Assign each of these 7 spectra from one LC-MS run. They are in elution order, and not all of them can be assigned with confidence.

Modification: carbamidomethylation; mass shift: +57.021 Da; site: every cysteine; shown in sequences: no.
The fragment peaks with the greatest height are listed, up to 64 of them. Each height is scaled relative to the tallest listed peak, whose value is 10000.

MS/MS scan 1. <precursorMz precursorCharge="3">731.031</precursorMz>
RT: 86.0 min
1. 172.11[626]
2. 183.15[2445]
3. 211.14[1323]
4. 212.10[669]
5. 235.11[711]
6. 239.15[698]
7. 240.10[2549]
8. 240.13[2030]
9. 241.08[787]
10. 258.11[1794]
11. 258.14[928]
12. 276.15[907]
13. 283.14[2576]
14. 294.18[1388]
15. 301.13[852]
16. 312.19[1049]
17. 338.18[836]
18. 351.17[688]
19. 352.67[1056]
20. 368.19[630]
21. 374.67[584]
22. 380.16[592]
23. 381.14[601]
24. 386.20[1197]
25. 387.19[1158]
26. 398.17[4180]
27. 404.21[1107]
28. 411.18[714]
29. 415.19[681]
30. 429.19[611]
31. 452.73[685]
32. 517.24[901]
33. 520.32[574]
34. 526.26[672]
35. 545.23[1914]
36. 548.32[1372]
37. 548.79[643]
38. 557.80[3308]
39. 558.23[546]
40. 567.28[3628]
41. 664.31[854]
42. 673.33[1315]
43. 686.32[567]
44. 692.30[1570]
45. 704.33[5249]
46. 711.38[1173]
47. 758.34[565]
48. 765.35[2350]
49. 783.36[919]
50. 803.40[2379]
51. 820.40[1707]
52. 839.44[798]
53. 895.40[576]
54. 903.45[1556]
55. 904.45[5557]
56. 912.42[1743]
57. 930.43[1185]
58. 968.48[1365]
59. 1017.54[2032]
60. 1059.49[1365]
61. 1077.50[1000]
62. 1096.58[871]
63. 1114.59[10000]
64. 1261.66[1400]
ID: EQKPGQDFFPLTVHYQEK (0.99)
Stretches of unproven order: E1-Q2, P4-D7, E17-K18
Peak annotations:
y2+: 276.15
y3+: 404.21
y4+: 567.28
y5+: 704.33
y5++: 352.67
y6+: 803.40
y7+: 904.45
y7++: 452.73
y8+: 1017.54
y9+: 1114.59
y9++: 557.80
y10+: 1261.66
y15++: 903.45
b2+: 258.11
b3+: 386.20
b7+: 783.36
b8+: 930.43
b9+: 1077.50
y2-H2O+: 258.14
y3-NH3+: 387.19
y5-H2O+: 686.32
y9-H2O+: 1096.58
y9-H2O++: 548.79
b2-H2O+: 240.10
b2-NH3+: 241.08
b3-H2O+: 368.19
b7-H2O+: 765.35
b8-H2O+: 912.42
b9-H2O+: 1059.49
PL-CO internal: 183.15
PL internal: 211.14
PGQ internal: 283.14
PLT-H2O internal: 294.18
HY internal: 301.13
PLT internal: 312.19
TVH internal: 338.18
PGQD internal: 398.17
HYQ internal: 429.19
PGQDF internal: 545.23
PLTVH internal: 548.32
HYQE internal: 558.23
PGQDFF internal: 692.30
PLTVHY internal: 711.38

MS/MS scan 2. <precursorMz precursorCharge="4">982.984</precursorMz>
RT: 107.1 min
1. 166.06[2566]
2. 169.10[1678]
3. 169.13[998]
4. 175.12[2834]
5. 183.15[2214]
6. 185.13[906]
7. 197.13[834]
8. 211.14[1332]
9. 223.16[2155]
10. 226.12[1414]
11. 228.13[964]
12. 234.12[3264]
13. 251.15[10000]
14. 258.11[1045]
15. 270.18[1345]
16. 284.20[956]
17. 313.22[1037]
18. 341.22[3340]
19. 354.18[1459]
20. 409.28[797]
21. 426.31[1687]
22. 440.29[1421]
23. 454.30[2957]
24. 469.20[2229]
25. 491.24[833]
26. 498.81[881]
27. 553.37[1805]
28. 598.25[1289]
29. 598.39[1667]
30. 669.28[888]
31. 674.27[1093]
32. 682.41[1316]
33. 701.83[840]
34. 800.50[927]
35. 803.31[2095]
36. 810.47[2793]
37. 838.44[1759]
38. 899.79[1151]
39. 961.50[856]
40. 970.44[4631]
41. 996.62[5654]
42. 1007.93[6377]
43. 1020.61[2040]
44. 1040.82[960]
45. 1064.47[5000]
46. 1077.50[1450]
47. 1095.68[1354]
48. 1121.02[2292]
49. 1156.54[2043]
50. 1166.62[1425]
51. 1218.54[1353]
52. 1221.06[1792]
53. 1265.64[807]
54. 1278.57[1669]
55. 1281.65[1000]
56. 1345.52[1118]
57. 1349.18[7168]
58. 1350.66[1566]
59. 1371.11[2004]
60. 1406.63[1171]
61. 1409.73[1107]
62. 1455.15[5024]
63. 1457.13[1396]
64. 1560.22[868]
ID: LGVALVEQPLPAGQDEALIGMERPVPVCADESCHDR (0.99)
Stretches of unproven order: L1-V3, P9-L10, G13-Q14, G20-V25, P26-D30, S32-D35
Peak annotations:
y1+: 175.12
y5+: 674.27
y6+: 803.31
y11+: 1345.52
y17++: 1007.93
y18++: 1064.47
y19++: 1121.02
y20++: 1156.54
y21++: 1221.06
y22++: 1278.57
y24++: 1371.11
y25++: 1406.63
y26++: 1455.15
y26+++: 970.44
y28++: 1560.22
b3+: 270.18
b4+: 341.22
b5+: 454.30
b6+: 553.37
b7+: 682.41
b8+: 810.47
b10+: 1020.61
a4+: 313.22
a5+: 426.31
PA internal: 169.10
PV-CO internal: 169.13
PL-CO internal: 183.15
AL internal: 185.13
PV internal: 197.13
PL internal: 211.14
QP internal: 226.12
GVA internal: 228.13
EQ internal: 258.11
VAL internal: 284.20
PAGQ internal: 354.18
PAGQD internal: 469.20
PAGQDE internal: 598.25

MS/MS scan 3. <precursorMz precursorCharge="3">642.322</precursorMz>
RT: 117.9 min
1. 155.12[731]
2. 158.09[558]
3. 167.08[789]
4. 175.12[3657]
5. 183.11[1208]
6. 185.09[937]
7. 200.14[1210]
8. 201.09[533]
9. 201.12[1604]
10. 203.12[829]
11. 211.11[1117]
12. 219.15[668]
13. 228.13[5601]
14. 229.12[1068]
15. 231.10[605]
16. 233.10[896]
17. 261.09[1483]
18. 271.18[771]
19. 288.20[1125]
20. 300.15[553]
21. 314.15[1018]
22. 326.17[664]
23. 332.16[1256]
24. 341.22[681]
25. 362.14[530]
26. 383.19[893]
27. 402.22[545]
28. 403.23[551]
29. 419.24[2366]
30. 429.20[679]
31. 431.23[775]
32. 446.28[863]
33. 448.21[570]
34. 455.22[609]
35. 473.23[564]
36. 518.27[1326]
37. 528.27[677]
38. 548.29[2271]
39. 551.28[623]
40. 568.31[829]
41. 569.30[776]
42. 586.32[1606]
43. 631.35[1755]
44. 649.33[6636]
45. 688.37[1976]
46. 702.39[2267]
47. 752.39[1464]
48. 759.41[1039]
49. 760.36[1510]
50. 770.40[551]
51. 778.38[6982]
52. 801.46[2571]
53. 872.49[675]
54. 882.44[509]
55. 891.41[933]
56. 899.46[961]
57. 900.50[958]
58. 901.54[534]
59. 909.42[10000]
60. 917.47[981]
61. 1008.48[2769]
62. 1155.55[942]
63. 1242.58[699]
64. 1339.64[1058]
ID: LNISGTPSFVMETEMLR (0.99)
Stretches of unproven order: L1-N2, S4-T6
Peak annotations:
y1+: 175.12
y2+: 288.20
y3+: 419.24
y4+: 548.29
y5+: 649.33
y6+: 778.38
y7+: 909.42
y8+: 1008.48
y9+: 1155.55
y10+: 1242.58
y11+: 1339.64
b2+: 228.13
b3+: 341.22
b6+: 586.32
b8+: 770.40
b9+: 917.47
y1-NH3+: 158.09
y2-NH3+: 271.18
y3-NH3+: 402.22
y6-H2O+: 760.36
y7-H2O+: 891.41
b2-NH3+: 211.11
b6-H2O+: 568.31
b6-NH3+: 569.30
b8-H2O+: 752.39
b9-H2O+: 899.46
a2+: 200.14
PS-H2O internal: 167.08
IS-H2O internal: 183.11
PS internal: 185.09
IS internal: 201.12
ET internal: 231.10
ME-CO internal: 233.10
ME internal: 261.09
PSF-H2O internal: 314.15
PSF internal: 332.16
MET internal: 362.14
PSFV internal: 431.23
Further peaks fit a co-eluting peptide: VEAEVGPIDIVVANAGITR, charge 3, m/z 641.69; its peaks: b2+ 229.12, b3+ 300.15, b4+ 429.20, b5+ 528.27, y6+ 631.35, y7+ 702.39, y8+ 801.46

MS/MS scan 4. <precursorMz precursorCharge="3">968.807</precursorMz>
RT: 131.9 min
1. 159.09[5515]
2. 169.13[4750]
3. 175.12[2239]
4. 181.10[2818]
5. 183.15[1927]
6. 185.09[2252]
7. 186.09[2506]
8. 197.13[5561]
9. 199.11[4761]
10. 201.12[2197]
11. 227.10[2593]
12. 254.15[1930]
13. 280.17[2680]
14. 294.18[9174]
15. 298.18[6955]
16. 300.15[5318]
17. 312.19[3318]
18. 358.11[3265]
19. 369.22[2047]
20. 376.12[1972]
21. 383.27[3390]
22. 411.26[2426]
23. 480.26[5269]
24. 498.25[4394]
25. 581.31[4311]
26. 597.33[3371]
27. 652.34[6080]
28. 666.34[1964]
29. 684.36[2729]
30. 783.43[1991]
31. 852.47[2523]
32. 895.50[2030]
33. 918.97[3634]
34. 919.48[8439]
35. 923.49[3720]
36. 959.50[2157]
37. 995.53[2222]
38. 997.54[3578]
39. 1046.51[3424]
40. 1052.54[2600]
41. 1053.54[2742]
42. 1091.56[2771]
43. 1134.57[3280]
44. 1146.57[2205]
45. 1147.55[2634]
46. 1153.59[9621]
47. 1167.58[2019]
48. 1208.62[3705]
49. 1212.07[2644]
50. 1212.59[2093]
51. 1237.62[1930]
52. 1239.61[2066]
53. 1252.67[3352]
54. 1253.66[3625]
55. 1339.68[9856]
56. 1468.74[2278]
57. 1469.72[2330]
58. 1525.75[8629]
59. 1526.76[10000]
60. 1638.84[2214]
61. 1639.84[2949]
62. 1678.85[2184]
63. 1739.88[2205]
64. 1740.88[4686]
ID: IADLAEAEGALLFNAGAEESALRDAACR (0.60)
Peak annotations:
y1+: 175.12
y20++: 1046.51
y22++: 1146.57
b3+: 300.15
b7+: 684.36
b7-H2O+: 666.34
Further peaks fit a co-eluting peptide: VPTLGESVTEATVATWFK, charge 2, m/z 968.51; its peaks: b2+ 197.13, y2+ 294.18, b3+ 298.18, b4+ 411.26, y3+ 480.26, y4+ 581.31, b6+ 597.33, y5+ 652.34, b8+ 783.43, y7+ 852.47, y8+ 923.49, y9+ 1052.54, y10+ 1153.59, y12+ 1339.68, y13+ 1468.74, y14+ 1525.75, y15+ 1638.84, y16+ 1739.88

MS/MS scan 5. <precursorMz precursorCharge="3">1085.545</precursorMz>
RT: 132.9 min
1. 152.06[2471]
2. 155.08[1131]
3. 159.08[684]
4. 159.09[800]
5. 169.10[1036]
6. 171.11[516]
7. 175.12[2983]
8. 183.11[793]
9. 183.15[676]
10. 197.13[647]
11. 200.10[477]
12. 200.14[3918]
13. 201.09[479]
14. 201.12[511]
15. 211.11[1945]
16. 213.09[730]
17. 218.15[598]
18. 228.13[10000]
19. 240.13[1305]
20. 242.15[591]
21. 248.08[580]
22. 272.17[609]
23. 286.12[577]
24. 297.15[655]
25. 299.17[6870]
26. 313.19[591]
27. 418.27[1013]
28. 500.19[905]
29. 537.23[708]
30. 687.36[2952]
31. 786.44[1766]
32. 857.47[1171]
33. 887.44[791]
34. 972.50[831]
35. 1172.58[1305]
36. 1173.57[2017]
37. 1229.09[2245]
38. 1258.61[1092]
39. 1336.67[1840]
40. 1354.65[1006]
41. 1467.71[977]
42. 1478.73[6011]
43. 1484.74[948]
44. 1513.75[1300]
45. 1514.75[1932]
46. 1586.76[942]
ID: NLAPGMTLLGELERESGDISGAADAVGPDTVAK (0.90)
Stretches of unproven order: N1-L2, P4-L8, G10-I19, S20-A23, G27-D29, T30-V31, A32-K33
Peak annotations:
y2+: 218.15
y4+: 418.27
y7+: 687.36
y8+: 786.44
y9+: 857.47
y10+: 972.50
y14+: 1258.61
y24++: 1172.58
y25++: 1229.09
y30++: 1478.73
b2+: 228.13
b3+: 299.17
y2-NH3+: 201.12
b2-NH3+: 211.11
a2+: 200.14
PG internal: 155.08
AP internal: 169.10
LG internal: 171.11
GAA internal: 200.10
PD internal: 213.09
PGM internal: 286.12

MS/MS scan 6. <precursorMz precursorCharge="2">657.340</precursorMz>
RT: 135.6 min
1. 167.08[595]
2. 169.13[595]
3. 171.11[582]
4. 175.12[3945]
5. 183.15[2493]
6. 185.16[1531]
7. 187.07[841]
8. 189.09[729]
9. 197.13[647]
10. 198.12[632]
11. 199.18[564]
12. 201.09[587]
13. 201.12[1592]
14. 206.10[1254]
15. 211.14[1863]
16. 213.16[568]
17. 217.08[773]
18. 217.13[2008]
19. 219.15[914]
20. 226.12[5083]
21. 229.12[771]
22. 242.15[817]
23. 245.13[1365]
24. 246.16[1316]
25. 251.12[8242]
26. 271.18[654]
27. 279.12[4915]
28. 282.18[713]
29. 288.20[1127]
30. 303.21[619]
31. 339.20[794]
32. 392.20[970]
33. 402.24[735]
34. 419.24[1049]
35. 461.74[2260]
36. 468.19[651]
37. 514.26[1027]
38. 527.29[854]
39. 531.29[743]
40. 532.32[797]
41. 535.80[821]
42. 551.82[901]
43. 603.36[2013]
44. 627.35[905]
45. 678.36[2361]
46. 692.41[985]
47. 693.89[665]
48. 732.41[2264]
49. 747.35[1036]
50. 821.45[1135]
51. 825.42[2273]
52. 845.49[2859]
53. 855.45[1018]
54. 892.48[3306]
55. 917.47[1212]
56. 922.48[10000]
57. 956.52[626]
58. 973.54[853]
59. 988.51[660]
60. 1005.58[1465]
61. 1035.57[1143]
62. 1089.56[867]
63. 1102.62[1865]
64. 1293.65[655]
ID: MFLPFFENLR (0.99)
Stretches of unproven order: M1-F2
Peak annotations:
y1+: 175.12
y2+: 288.20
y3+: 402.24
y4+: 531.29
y5+: 678.36
y6+: 825.42
y7+: 922.48
y7++: 461.74
y8+: 1035.57
b2+: 279.12
b3+: 392.20
y2-NH3+: 271.18
y4-NH3+: 514.26
a2+: 251.12
LP-CO internal: 183.15
LP internal: 211.14
PF-CO internal: 217.13
PF internal: 245.13

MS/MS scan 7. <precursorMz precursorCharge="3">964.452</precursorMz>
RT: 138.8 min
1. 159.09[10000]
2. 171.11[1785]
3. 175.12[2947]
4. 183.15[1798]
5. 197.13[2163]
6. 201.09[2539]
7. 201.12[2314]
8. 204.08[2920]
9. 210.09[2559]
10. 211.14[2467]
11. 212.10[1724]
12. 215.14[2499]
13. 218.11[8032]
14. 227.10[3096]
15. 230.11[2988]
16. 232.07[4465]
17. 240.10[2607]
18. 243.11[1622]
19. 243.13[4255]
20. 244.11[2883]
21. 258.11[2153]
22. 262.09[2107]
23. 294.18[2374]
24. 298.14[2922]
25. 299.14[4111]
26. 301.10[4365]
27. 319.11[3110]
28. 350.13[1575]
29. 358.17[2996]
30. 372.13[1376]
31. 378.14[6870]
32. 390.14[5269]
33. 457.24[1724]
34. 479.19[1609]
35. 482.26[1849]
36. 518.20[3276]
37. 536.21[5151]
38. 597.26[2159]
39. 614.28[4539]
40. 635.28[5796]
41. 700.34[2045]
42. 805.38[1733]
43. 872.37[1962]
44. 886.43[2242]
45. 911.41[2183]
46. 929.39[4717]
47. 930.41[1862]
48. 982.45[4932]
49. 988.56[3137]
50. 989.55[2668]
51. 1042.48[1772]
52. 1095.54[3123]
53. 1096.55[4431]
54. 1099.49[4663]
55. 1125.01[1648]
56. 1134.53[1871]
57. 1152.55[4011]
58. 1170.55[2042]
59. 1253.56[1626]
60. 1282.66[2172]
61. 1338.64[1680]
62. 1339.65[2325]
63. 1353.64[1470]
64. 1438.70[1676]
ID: IEEQNPEAALGWVTQQYEGLVGTCAQ (0.99)
Stretches of unproven order: I1-E2, E3-N5, P6-A8, L10-G11, V13-E18, G19-L20, A25-Q26
Peak annotations:
y2+: 218.11
y3+: 378.14
y4+: 479.19
y5+: 536.21
y6+: 635.28
y8+: 805.38
b2+: 243.13
b5+: 614.28
b8+: 911.41
b9+: 982.45
b11+: 1152.55
b12+: 1338.64
y2-NH3+: 201.09
y5-H2O+: 518.20
b5-NH3+: 597.26
b11-H2O+: 1134.53
a2+: 215.14
PEA internal: 298.14
GTC-H2O internal: 301.10
GTC internal: 319.11
YEG internal: 350.13
TQQ internal: 358.17
GTCA internal: 390.14
VTQQ internal: 457.24
PEAAL internal: 482.26
immonium W: 159.09
b12+ isotope: 1339.65

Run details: Organisms in this study: Alteromonas macleodii and Ruegeria pomeroyi DSS-3. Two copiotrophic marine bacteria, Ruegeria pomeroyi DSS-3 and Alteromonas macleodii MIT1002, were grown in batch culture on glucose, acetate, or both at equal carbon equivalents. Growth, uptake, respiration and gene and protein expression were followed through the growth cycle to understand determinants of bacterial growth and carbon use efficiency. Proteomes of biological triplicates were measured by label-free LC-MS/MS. Experimental condition: strain: DSS-3; material: cells; medium: glucose + acetate. Cleaved with trypsin. Measured on Orbitrap Fusion.